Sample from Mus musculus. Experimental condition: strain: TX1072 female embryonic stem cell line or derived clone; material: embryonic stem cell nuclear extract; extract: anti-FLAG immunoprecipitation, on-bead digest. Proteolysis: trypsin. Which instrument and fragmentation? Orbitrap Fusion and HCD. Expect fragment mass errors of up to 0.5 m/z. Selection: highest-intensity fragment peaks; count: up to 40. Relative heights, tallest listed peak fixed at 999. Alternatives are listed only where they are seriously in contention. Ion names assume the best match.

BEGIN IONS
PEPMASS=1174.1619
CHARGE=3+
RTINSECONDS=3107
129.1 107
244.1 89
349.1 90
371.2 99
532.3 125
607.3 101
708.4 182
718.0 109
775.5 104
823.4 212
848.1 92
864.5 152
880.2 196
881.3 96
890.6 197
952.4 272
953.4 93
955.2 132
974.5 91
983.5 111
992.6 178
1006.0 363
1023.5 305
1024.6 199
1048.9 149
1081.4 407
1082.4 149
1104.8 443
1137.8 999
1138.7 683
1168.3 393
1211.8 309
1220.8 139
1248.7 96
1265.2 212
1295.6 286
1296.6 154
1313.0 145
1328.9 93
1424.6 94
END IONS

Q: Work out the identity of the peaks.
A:
y3	349.1
y5	607.3
y6	708.4
y7	823.4
y8	952.4
y9	1081.4
y11	1295.6
y12	1424.6
y22^2	1265.2
y23^2	1328.9
b4	371.2
b8	864.5
b9	992.6
b13^2	718.0
b14^2	775.5
b16^2	890.6
b17^2	955.2
b18^2	983.5
b19^2	1048.9
y2-H2O	244.1
b20-H2O^2	1104.8
b22-H2O^2	1211.8
b9-H2O or b18-H2O^2	974.5
b22^2 or b11	1220.8
precursor-H2O^3	1168.3
y8 isotope	953.4
y9 isotope	1082.4
y11 isotope	1296.6

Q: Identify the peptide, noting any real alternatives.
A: AAIDKSYDKPMVDDDDEGMETLEEDTEESSR
Chance of being right: 0.99